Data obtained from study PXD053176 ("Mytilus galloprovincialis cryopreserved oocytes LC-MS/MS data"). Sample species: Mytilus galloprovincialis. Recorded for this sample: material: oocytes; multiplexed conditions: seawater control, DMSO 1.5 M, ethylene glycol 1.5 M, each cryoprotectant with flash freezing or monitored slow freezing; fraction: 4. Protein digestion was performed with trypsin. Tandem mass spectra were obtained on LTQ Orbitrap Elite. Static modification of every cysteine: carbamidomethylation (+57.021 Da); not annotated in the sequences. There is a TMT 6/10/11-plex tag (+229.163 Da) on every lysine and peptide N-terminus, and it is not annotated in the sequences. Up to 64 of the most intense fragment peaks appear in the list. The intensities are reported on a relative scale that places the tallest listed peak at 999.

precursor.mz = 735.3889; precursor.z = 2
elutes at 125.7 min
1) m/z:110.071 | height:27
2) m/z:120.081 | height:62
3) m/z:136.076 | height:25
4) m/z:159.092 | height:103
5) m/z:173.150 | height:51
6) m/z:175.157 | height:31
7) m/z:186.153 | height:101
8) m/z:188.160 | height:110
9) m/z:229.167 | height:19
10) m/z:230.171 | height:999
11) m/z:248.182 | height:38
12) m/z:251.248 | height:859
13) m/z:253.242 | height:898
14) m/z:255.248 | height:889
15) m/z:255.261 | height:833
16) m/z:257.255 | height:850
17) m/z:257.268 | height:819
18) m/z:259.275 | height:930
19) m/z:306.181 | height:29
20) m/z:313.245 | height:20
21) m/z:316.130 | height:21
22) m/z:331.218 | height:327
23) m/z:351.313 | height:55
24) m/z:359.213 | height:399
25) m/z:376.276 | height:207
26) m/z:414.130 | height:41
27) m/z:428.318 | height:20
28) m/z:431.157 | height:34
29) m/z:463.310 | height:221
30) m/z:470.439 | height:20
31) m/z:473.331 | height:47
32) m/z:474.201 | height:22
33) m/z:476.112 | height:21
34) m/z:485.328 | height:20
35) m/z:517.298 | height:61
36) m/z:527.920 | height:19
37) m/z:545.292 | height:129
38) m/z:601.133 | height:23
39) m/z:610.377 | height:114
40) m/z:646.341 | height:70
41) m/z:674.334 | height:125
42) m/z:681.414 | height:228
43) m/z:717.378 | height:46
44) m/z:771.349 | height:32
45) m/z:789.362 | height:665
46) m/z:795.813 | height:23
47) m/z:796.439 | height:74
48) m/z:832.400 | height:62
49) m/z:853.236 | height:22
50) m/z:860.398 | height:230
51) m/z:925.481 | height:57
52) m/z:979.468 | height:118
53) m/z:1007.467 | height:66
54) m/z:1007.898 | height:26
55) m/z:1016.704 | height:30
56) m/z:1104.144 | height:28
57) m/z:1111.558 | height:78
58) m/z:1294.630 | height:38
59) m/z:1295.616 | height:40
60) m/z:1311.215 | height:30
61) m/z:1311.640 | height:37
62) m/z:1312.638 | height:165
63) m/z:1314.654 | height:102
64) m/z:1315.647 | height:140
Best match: EWEDAFSK
Match probability: 99%
Modified residues: only the fixed ones | Theoretical neutral mass: 1468.7604 Da | Error: +1.9 ppm | Order not shown by the fragments: none
Fragment ions: 120.081: immonium F | 159.092: immonium W | 230.171: tag ion | 331.218: a1 | 359.213: b1 | 376.276: y1 | 431.157: int(WED) | 463.310: y2 | 517.298: a2 | 545.292: b2 | 610.377: y3 | 646.341: a3 | 674.334: b3 | 681.414: y4 | 771.349: b4-H2O | 789.362: b4 | 796.439: y5 | 832.400: a5 | 860.398: b5 | 925.481: y6 | 979.468: a6 | 1007.467: b6 | 1111.558: y7